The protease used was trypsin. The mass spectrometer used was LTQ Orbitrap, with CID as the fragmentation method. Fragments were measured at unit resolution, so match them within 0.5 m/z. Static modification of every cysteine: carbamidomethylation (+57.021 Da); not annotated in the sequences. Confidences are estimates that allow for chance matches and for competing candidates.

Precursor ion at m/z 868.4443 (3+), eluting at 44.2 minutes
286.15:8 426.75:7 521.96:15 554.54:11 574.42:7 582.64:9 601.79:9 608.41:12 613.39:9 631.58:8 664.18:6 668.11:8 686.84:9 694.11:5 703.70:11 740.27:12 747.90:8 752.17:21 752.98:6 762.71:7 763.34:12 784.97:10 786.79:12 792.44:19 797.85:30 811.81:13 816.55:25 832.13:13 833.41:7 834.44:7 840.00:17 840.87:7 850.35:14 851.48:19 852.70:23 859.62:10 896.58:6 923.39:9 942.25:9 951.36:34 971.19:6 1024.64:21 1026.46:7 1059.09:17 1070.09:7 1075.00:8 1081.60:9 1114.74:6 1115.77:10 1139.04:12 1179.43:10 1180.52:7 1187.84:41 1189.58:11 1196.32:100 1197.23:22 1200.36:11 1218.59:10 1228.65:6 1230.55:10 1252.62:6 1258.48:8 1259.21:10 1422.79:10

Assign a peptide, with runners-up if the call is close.
VINDNFGIVEGLMTTVHSQTATQK
Chance of being right: 99%
Other candidates: none close

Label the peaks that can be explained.
ion	m/z
y7	763.34
y14^2	752.17
y15^2	816.55
y18^2	951.36
y19^2	1024.64
y20^2	1081.60
y21^2	1139.04
y22^2	1196.32
y22^3	797.85
y23^2	1252.62
b16^2	852.70
b21^2	1114.74
b20-H2O^2	1070.09

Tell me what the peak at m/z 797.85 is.
m/z 797.85 = y22^3; the last 22 residues (NDNFGIVEGLMTTVHSQTATQK), charge 3+.

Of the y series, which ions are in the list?
y7, y14, y15, y18, y19, y20, y21, y22 and y23.

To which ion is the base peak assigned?
Peak at m/z 1196.32, assigned y22^2: the last 22 residues (NDNFGIVEGLMTTVHSQTATQK), charge 2+.